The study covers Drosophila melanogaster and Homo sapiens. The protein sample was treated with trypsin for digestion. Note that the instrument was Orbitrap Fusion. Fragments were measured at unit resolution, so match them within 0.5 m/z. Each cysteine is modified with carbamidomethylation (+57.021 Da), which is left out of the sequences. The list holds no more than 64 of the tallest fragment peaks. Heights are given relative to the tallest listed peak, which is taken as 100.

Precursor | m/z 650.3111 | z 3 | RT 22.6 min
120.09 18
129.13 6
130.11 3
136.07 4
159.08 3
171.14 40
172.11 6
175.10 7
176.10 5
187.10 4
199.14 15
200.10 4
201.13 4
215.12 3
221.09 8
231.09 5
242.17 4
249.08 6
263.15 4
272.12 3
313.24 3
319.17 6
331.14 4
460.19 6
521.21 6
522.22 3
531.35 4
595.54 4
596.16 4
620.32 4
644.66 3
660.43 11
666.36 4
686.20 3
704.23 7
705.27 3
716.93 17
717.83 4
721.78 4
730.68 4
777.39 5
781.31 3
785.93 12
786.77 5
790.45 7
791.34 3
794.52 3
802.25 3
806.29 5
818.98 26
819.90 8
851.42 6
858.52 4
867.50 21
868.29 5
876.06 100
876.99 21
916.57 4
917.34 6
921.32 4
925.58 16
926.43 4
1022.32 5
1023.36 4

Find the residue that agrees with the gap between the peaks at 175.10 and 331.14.
The distance between the peaks is 156.04, which fits the residue mass of arginine (R), 156.10.

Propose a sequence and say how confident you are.
VVNGFLEEELDEDERR
P(correct): 99%

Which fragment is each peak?
- 120.09: Imm-F
- 171.14: a2
- 175.10: y1
- 199.14: b2
- 331.14: y2
- 460.19: y3
- 531.35: y8²⁺
- 660.43: y10²⁺
- 704.23: y5
- 705.27: y5+i
- 716.93: y11²⁺
- 790.45: y12²⁺
- 802.25: y6-NH3
- 818.98: y13²⁺
- 876.06: y14²⁺
- 925.58: y15²⁺

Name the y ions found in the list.
y1, y2, y3, y5, y8, y10, y11, y12, y13, y14 and y15.

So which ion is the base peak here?
Peak m/z 876.06 -> y14²⁺: the last 14 residues (NGFLEEELDEDERR), charge 2+.

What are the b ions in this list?
b2.

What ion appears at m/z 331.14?
That peak, m/z 331.14, is y2: the last 2 residues (RR), charge 1+.